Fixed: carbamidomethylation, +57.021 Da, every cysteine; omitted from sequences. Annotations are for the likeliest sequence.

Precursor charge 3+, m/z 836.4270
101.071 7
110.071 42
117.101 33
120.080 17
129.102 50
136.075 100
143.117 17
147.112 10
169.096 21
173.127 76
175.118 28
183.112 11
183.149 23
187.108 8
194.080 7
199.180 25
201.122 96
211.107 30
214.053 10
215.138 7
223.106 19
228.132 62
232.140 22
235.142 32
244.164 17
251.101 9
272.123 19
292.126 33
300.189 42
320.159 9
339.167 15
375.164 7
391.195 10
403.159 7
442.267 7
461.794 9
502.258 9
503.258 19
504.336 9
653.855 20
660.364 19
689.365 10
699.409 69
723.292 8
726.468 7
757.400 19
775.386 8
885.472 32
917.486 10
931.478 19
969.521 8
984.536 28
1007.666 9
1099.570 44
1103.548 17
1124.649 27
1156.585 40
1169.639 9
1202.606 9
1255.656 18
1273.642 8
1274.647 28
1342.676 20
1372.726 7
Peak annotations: y1 (175.118); y6 (699.409); y8 (885.472); y9 (984.536); y10 (1099.570); y11 (1156.585); y12 (1255.656); y13 (1342.676); b2 (228.132); b2-NH3 (211.107); b4-NH3 (339.167); int. VDG (272.123); int. AGY (292.126); int. LSV (300.189); int. GYV (320.159); int. AGYV (391.195); imm. Q (101.071); imm. Y (136.075)
Call: VQAGYVYVDGLSVGDVGEPALKDR - 0.90
Mods: none
Molecular formula: C111H175N29O37
Explained intensity: 41%
Protein: Ribonuclease J (rnj, O86842)
Residues: 444-467
Protein's organism: Streptomyces coelicolor
Order taken from the database: V1-Q2, A3-L11, G17-E18, P19-D23

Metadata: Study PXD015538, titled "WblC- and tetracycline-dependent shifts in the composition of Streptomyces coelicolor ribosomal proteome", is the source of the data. Sample species: Streptomyces coelicolor A3(2). The study tests whether the antibiotic-responsive transcription factor WblC (WhiB7) changes the protein composition of ribosomes during tetracycline stress in Streptomyces coelicolor. 70S ribosome fractions from untreated wild type, tetracycline-treated wild type and tetracycline-treated ΔwblC cells were compared by label-free quantitative proteomics. Experimental condition: strain: A3(2); material: 70S ribosome fraction; genotype: wblC deletion mutant; treatment: tetracycline; dose: 0.25 µg/ml; time: 2 h. Proteins were proteolysed with trypsin. Instrument: Q Exactive (fragmentation by HCD).